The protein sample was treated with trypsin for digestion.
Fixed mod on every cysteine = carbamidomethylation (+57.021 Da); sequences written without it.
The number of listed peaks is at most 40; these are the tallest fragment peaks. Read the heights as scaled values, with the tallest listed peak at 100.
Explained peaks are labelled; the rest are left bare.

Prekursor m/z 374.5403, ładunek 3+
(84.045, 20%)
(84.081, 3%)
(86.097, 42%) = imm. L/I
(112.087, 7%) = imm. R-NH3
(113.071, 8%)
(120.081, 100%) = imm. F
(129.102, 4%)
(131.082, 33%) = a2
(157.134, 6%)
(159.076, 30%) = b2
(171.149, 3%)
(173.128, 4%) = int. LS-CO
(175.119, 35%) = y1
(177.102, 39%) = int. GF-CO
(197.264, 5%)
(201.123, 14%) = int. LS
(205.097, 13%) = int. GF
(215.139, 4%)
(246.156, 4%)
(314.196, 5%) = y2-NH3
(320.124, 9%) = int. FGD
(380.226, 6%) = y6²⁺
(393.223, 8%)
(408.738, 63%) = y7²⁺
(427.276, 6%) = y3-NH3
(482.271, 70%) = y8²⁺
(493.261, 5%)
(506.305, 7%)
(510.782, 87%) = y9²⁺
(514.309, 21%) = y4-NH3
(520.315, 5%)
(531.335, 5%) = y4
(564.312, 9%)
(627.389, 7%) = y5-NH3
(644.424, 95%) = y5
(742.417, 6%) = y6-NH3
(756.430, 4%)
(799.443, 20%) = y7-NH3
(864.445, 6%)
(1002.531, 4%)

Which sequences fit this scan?
TGFGDLSLRR
Confidence: near certain

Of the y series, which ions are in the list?
y1, y4, y5, y6, y7, y8 and y9.